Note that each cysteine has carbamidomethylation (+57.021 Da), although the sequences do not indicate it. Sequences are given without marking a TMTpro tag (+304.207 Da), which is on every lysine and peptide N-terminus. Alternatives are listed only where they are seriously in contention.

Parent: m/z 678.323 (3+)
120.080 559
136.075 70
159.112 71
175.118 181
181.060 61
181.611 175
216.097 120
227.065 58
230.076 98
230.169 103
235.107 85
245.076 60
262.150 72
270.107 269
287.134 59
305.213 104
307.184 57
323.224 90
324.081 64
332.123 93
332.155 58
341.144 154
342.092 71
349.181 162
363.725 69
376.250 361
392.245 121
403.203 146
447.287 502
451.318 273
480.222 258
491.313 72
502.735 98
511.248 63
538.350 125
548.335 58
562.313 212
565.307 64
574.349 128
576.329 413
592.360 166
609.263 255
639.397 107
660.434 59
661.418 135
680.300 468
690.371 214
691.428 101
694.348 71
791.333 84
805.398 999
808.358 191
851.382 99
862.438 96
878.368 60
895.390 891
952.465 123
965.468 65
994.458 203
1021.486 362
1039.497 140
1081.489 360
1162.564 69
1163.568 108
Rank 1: AAENDFSVSQAEMSSR (confidence 99%)
Modified residues: only the fixed ones
Chemical formula: C77[13C]7H134N22[15N]2O32S
Theoretical neutral mass: 2031.9492 Da
Protein match: ATP-binding cassette sub-family F member 1 (ABCF1, Q8NE71)
Residues whose order the peaks leave open: none
Labelled peaks:
m/z 120.080: immonium F
m/z 175.118: y1
m/z 216.097: int. SQ
m/z 230.076: int. ND
m/z 235.107: int. FS
m/z 262.150: y2
m/z 287.134: int. SQA
m/z 305.213: whole tag
m/z 332.123: int. AEM
m/z 332.155: y3-NH3
m/z 349.181: y3
m/z 376.250: b1
m/z 447.287: b2
m/z 480.222: y4
m/z 548.335: a3
m/z 576.329: b3
m/z 609.263: y5
m/z 680.300: y6
m/z 690.371: b4
m/z 791.333: y7-NH3
m/z 805.398: b5
m/z 808.358: y7
m/z 878.368: y8-NH3
m/z 895.390: y8
m/z 952.465: b6
m/z 994.458: y9
m/z 1021.486: b7-H2O
m/z 1039.497: b7
m/z 1081.489: y10

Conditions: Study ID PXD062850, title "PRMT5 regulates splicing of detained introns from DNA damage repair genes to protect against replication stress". The sample was obtained from Homo sapiens. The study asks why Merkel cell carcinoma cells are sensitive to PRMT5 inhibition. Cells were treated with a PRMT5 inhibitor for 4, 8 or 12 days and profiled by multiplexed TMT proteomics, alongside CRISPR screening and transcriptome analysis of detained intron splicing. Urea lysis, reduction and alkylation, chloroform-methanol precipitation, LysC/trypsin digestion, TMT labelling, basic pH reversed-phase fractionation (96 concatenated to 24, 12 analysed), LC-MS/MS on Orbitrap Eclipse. Recorded for this sample: material: Merkel cell carcinoma cells. Cleavage enzyme: trypsin. Fragment spectra were generated by HCD and measured on Orbitrap Eclipse.